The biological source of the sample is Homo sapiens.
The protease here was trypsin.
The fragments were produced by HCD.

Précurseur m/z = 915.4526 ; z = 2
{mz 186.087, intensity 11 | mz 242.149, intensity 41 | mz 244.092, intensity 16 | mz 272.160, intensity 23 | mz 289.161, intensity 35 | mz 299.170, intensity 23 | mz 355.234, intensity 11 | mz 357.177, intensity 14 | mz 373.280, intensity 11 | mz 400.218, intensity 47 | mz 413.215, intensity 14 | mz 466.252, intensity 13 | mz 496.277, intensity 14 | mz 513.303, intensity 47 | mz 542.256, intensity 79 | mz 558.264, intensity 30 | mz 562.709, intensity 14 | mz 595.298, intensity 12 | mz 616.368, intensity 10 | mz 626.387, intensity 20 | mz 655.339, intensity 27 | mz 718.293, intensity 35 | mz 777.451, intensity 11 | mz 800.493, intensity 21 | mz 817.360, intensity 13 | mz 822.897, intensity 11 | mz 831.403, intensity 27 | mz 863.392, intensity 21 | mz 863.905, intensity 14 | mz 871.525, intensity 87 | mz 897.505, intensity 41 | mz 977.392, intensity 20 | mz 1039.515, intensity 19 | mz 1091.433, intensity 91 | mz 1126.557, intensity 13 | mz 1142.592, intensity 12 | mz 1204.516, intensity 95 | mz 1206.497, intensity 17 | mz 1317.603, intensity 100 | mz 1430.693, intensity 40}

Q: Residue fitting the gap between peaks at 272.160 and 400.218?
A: A difference of 128.058 is observed; it matches glutamine (Q), residue mass 128.059.

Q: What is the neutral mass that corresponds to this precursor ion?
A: Subtract 1.00728 from the m/z and multiply the result by 2: 1828.891 Da.

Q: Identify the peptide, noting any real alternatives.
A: SALQIIINC(+57.02)VC(+57.02)GPDNR (prob. 0.99)

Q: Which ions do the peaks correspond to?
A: internal LQ (242.149), b3 (272.160), y2 (289.161), internal LQI (355.234), b4 (400.218), b5-NH3 (496.277), b5 (513.303), y5 (558.264), b6 (626.387), y6 (718.293), y7 (817.360), y8 (977.392), y9 (1091.433), y10 (1204.516), y11 (1317.603), y12 (1430.693)

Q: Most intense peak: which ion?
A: m/z 1317.603 = y11; the last 11 residues (IINCVCGPDNR), charge 1+.

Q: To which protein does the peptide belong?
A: DDB1- and CUL4-associated factor 1 (DCAF1, Q9Y4B6), residues 680 to 695.